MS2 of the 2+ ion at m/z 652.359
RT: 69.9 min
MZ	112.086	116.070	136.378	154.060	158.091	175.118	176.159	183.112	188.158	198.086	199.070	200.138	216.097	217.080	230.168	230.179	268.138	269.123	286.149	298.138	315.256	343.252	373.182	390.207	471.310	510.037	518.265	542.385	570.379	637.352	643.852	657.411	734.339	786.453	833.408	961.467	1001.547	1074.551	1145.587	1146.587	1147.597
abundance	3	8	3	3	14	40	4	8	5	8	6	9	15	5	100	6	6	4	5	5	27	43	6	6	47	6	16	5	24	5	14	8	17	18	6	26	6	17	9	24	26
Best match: [TMT6plex]-LQVSEQSQR - 99%
PTMs: a TMT 6/10/11-plex tag on the N-terminus | Chemical formula: C51[13C]4H95N16[15N]O19 | Matched intensity: 76% | Backbone bonds with an ion: 8 of 8 | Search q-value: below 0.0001 | Stretches of unproven order: none
Assignments:
mz,ion
112.086,Imm-R-NH3
158.091,y1-NH3
175.118,y1
198.086,internal QS-H2O
199.070,internal SE-H2O
216.097,internal QS
217.080,internal SE
230.168,whole tag
286.149,y2-NH3
315.256,a1
343.252,b1
373.182,y3-NH3
390.207,y3
471.310,b2
518.265,y4
542.385,a3
570.379,b3
643.852,precursor-NH3^2
657.411,b4
734.339,y6
786.453,b5
833.408,y7
961.467,y8
1001.547,b7

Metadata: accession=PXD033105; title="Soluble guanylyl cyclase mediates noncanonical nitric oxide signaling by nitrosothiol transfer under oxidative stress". Species in the dataset: Mus musculus and Rattus norvegicus. Protein cleavage by trypsin. Spectrometer: Q Exactive HF.